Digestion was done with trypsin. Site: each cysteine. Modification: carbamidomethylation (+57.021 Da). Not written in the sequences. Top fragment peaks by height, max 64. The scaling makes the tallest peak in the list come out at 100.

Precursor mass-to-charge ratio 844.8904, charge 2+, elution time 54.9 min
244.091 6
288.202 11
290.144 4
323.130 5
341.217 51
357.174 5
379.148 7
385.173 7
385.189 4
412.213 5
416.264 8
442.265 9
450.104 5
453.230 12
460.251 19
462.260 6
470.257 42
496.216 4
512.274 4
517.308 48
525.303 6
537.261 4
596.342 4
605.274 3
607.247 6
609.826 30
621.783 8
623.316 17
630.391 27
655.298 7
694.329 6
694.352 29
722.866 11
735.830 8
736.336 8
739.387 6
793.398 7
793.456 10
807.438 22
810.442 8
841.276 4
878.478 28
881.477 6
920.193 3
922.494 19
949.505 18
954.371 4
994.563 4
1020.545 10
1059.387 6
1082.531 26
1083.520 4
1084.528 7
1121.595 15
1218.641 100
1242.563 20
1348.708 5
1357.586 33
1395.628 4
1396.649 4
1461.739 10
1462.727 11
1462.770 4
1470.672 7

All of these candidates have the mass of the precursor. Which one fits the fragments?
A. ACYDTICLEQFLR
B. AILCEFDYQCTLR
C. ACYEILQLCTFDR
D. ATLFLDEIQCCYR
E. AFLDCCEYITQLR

E: AFLDCCEYITQLR. Number of matched b and y ions: 1 for A, 1 for B, 1 for C, 0 for D and 14 for E.

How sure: near certain, 99%
Interpreted peaks: y2 at 288.20, y3 at 416.26, y4 at 517.31, b5 at 607.25, y9(2+) at 621.78, y5 at 630.39, y11(2+) at 735.83, y11(2+) 13C at 736.34, y6 at 793.46, y7 at 922.49, b8 at 1059.39, y8 at 1082.53, y9 at 1242.56, y10 at 1357.59, y11 at 1470.67
Probable co-eluting peptide: IINEPTAAAIAYGLDR, charge 2, m/z 844.45; its peaks: y2 at 290.14, b3 at 341.22, y4 at 460.25, b4 at 470.26, y5 at 623.32, y6 at 694.35, y7 at 807.44, y8 at 878.48, b9 at 881.48, y9 at 949.51, y10 at 1020.55, y11 at 1121.60, y12 at 1218.64, y14 at 1461.74